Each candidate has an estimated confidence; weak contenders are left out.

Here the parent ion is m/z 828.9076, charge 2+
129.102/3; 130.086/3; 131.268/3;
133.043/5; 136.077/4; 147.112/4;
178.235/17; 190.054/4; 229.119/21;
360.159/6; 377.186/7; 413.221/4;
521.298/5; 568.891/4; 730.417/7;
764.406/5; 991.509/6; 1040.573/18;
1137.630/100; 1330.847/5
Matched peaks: 147.112 y1 +K; 730.417 y6; 1040.573 y9 +PNV; 1137.630 y10 +P; 229.119 b2 +ID; 360.159 b3 +M; 129.102 y1-H2O; 130.086 y1-NH3; 133.043 imm. C(cam)
Shortlist:
- IDMC[Carbamidomethyl]PPNVLQDNLK - 90%
Theoretical neutral mass: 1655.8011 Da
Error: -0.3 ppm
Bond coverage: 6 of 13
Measured neutral mass: 1655.801 Da
Order not fixed by the main ion series: I1-D2, P6-V8, L9-L13

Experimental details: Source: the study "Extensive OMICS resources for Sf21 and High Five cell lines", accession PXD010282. The study covers Spodoptera frugiperda and Trichoplusia ni. Conditions of this sample: strain: High Five; material: cells; extract: tryptic peptides, high pH reversed-phase prefractionated; method: MaxQuant Andromeda peak list, HCD FTMS. Digest: trypsin. Fragment peaks have been charge-reduced to 1+ wherever their charge could be determined.